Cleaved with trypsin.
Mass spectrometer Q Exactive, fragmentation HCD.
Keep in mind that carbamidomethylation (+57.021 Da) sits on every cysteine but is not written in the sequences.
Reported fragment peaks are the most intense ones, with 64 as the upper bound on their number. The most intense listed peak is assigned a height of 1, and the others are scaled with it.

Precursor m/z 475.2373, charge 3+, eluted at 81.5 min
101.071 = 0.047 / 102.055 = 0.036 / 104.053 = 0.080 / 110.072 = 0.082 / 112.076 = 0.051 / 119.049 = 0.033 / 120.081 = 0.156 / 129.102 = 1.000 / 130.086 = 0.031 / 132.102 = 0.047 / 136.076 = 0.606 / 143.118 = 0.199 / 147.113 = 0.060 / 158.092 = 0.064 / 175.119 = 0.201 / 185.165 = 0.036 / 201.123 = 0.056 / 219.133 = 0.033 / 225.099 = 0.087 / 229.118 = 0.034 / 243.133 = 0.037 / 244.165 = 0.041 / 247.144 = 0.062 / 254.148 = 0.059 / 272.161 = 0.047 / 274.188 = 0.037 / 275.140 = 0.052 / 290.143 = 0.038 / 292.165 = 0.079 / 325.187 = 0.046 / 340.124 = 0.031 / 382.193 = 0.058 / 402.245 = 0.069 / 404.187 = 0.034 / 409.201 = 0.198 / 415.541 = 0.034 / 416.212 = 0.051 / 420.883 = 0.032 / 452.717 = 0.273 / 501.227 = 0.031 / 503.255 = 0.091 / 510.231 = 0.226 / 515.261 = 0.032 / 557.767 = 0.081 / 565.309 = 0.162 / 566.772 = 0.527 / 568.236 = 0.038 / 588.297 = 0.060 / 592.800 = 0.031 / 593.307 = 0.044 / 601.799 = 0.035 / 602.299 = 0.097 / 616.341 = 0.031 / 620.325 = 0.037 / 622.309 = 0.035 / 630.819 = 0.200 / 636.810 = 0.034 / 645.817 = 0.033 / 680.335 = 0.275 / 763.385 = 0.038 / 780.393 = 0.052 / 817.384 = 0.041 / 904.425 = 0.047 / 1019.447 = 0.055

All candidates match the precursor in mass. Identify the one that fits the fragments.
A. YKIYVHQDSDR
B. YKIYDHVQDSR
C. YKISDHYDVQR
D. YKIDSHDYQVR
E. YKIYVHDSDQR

The answer is D, YKIDSHDYQVR.

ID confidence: firm
Peaks accounted for: 101.071: imm(Q), 110.072: imm(H), 136.076: imm(Y), 158.092: y1-NH3, 175.119: y1, 201.123: internal ID-CO, 225.099: internal SH, 229.118: internal ID, 274.188: y2, 275.140: b2-NH3, 292.165: b2, 340.124: internal DSH, 402.245: y3, 409.201: y6++, 420.883: y10+++, 452.717: y7++, 501.227: y8-H2O++, 510.231: y8++, 557.767: y9-H2O++, 565.309: y4, 566.772: y9++, 622.309: y10-NH3++, 630.819: y10++, 680.335: y5, 904.425: y7, 1019.447: y8